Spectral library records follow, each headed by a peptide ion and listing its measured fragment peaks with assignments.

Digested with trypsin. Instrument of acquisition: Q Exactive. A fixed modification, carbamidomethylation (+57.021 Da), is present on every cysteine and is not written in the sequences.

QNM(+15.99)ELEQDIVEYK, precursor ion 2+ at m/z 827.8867
129.103 40 y1-H2O
130.087 28 y1-NH3
136.076 28 immonium Y
147.113 52 y1
166.053 12
181.061 15
197.103 8
198.087 17
208.072 13
209.056 4
225.098 15 b2-H2O
226.083 20 b2-NH3
229.118 19 int. DI
243.109 19 b2
244.093 5 int. QD
262.086 9 int. NM(+15.99)
277.085 23 int. M(+15.99)E
281.125 11
292.166 5 y2-H2O
309.119 9
310.176 100 y2
326.146 4 b3-CH4SO
355.125 5 int. EQD-H2O
356.091 11
357.177 5 int. QDI
373.118 69 b3-NH3
373.135 4 int. EQD
390.144 4 b3
390.169 5 int. M(+15.99)EL
393.141 3
421.135 12
421.208 46 y3-H2O
439.219 40 y3
468.209 9
474.166 9
485.134 45
486.220 10 int. LEQD
501.177 9 b4-H2O
502.160 49 b4-NH3
519.187 4 b4
523.252 5
538.288 37 y4
551.246 4
552.212 4
615.244 13 b5-NH3
651.371 28 y5
714.332 4
744.288 4 b6-NH3
766.399 19 y6
819.379 4 p-NH3++
876.448 5 y7-H2O
877.430 14 y7-NH3
894.457 24 y7
986.389 10 b8-H2O
987.377 4 b8-NH3
1005.488 11 y8-H2O
1023.501 51 y8
1099.470 9 b9-H2O
1136.582 30 y9
1247.614 4 y10-H2O
1263.585 10
1265.628 19 y10
1348.657 4 y11-CH4SO
1412.658 5 y11
How sure: 0.99

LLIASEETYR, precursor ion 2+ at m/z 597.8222
84.081 2
86.097 100 immonium L/I
86.430 1
89.862 1
100.151 1
100.745 2
110.072 2
113.730 1
113.732 1
120.081 7
129.102 2
136.076 4 immonium Y
147.113 1
157.134 5 int. IA-CO
158.093 1 y1-NH3
172.279 2
175.119 5 y1
178.053 9
185.129 7 int. IA
187.108 1
199.181 57 a2
201.123 1
210.026 2
217.082 1 int. SE
227.176 45 b2
266.596 1
272.172 1
294.501 1
295.238 1
304.330 6
340.259 5 b3
439.230 3 y3
470.815 1
493.801 1
538.456 1
568.273 5 y4
617.176 1
697.315 6 y5
784.348 20 y6
826.810 1
855.385 37 y7
947.512 1
950.457 2 y8-H2O
968.469 24 y8
1081.551 1 y9
1103.430 1
1166.178 1
1229.044 1
How sure: 0.99

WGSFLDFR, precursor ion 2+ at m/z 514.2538
72.082 1
86.097 10 immonium L/I
112.087 2 immonium R-NH3
120.081 16 immonium F
130.065 31
132.081 23
142.065 1
144.081 3
158.093 4 y1-NH3
159.092 80 immonium W
160.076 3
170.060 61
171.092 3
172.076 1
175.119 13 y1
187.087 2
189.102 1
190.098 3
199.087 10
207.113 4 int. SF-CO
227.082 19
233.165 1
235.108 3 int. SF
244.108 9 b2
268.108 9
274.119 3 int. GSF-H2O
286.119 2
292.129 1 int. GSF
296.103 7
304.330 2
305.161 6 y2-NH3
313.130 1 b3-H2O
314.114 7
322.188 100 y2
331.140 5 b3
376.187 1 int. FLD
415.177 4
420.188 2 y3-NH3
431.171 3
433.188 3
437.215 9 y3
443.171 2
461.182 3
550.299 9 y4
671.283 2
689.292 1
697.368 11 y5
784.400 15 y6
823.410 3 y7-H2O
841.422 31 y7
896.427 3
How sure: 0.99

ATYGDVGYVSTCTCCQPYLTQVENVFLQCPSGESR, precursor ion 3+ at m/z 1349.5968
289.096 4 int. CQ
311.441 2
320.160 5 int. VGY
329.182 3 int. TQV
336.118 13 int. YGD
343.161 10 int. VEN
374.208 11 int. PYL
377.116 3
391.196 3 y3
407.191 3 int. GYVS
435.187 3 int. YGDV
437.166 3 int. TYGD
442.228 3 int. VENV
448.215 11 y4
449.126 2 int. CCQ
457.244 3
475.255 5 int. PYLT
484.529 3
490.193 9 b5-H2O
508.204 5 b5
521.174 3
522.814 3
535.248 3 y5
572.267 3
579.278 5 a6
589.263 9 b6-H2O
603.314 5 int. PYLTQ
607.272 6 b6
632.272 4
632.300 100 y6
649.197 2
671.335 5
679.215 3
702.382 9 int. PYLTQV
791.337 3
792.331 98 y7
809.344 9 b8-H2O
827.357 13 b8
898.285 5
902.381 3 y8-H2O
903.362 5 y8-NH3
908.414 19 b9-H2O
920.388 42 y8
926.425 9 b9
1033.474 48 y9
1044.533 9
1180.541 83 y10
1279.607 12 y11
1393.654 25 y12
1522.695 31 y13
1536.614 3
1603.745 3 y14-H2O
1621.759 10 y14
1749.819 3 y15
1750.822 4 y15 M+1
1850.867 12 y16
1851.868 16 y16 M+1
2221.674 3
2396.388 3
2536.642 3
2908.684 4
3761.546 3
3945.937 4
3989.812 3
How sure: 0.99

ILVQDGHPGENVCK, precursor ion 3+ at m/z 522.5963
110.072 22 immonium H
117.103 12
129.103 18 y1-H2O
130.050 5
130.087 12 y1-NH3
133.043 14 immonium C(cam)
147.113 17 y1
155.082 10 int. PG
157.097 5
167.093 5 int. GH-CO
169.097 6
173.092 9
173.129 7
175.119 15
183.077 9
183.113 9
185.092 5
185.165 17 int. LV-CO
195.088 9 int. GH
199.181 100 a2
201.087 5
201.124 5
204.175 11
211.108 5
213.160 5 int. LV
227.176 41 b2
228.134 8 int. VQ
238.119 10
241.082 6
244.093 5 int. QD
246.156 16
259.093 8
270.145 8
276.167 5
289.133 7 y2-H2O
307.144 31 y2
310.115 8 int. DGH
312.119 4
345.225 11
392.168 5
393.152 10
398.167 5 int. PGEN
406.212 4 y3
420.162 7
421.147 9
458.309 13
489.278 6
497.236 9 int. PGENV
509.248 15
520.255 7 y4
537.242 14
587.352 11
590.326 17
661.363 15
706.319 8 y6
716.395 12
758.416 21
803.372 70 y7
845.445 17
932.481 6
934.404 6
997.456 6 y9
1033.469 5
1112.481 10 y10
How sure: 0.99